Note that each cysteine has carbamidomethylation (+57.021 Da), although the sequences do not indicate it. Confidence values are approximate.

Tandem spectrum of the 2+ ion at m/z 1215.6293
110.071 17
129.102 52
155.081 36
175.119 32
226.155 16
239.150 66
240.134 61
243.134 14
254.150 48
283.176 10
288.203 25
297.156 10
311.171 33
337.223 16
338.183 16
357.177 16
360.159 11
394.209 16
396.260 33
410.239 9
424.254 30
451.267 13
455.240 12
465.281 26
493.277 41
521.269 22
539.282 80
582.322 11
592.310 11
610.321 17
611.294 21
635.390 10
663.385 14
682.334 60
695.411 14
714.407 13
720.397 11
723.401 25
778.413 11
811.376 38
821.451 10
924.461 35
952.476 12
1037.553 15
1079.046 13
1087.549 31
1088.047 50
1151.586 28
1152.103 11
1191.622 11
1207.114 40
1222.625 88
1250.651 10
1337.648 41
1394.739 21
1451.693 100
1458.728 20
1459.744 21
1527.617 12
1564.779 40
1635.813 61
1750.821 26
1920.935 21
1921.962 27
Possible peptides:
#1 QKPGVGLDAINDANLLEACIYR | 99%
PTMs: only the fixed ones; Elemental formula: C105H172N30O34S; Calculated mass: 2429.2373 Da; Bond coverage: 16 of 21; Protein's organism: Homo sapiens; Observed mass: 2429.244 Da; Order taken from the database: Q1-K2, P3-V5, G6-D8
Peak identities: 155.081 = internal PG, 175.119 = y1, 226.155 = internal KP, 239.150 = b2-H2O, 240.134 = b2-NH3, 243.134 = internal LE, 254.150 = internal PGV, 283.176 = internal KPG, 311.171 = internal PGVG, 338.183 = y2, 357.177 = internal GLDA, 394.209 = b4-NH3, 424.254 = internal PGVGL, 451.267 = y3, 493.277 = b5-NH3, 539.282 = internal PGVGLD, 611.294 = y4, 663.385 = b7-NH3, 682.334 = y5, 778.413 = b8-NH3, 811.376 = y6, 924.461 = y7, 1037.553 = y8, 1087.549 = y20^2, 1088.047 = y20^2 iso1, 1151.586 = y9, 1207.114 = precursor-NH3^2, 1222.625 = y10, 1337.648 = y11, 1451.693 = y12, 1564.779 = y13, 1635.813 = y14, 1920.935 = y17

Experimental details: The sample was obtained from Homo sapiens. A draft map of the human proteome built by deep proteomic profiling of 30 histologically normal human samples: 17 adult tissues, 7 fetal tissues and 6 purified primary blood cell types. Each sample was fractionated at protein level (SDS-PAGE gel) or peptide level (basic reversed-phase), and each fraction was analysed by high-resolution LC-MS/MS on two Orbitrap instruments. Conditions of this sample: clinical group: histologically normal; time: adult; material: frontal cortex; extract: basic reversed-phase peptide fractionation; method: basic reversed-phase fractionation, LTQ Orbitrap Elite; fraction: 14. How were the ions fragmented? By HCD.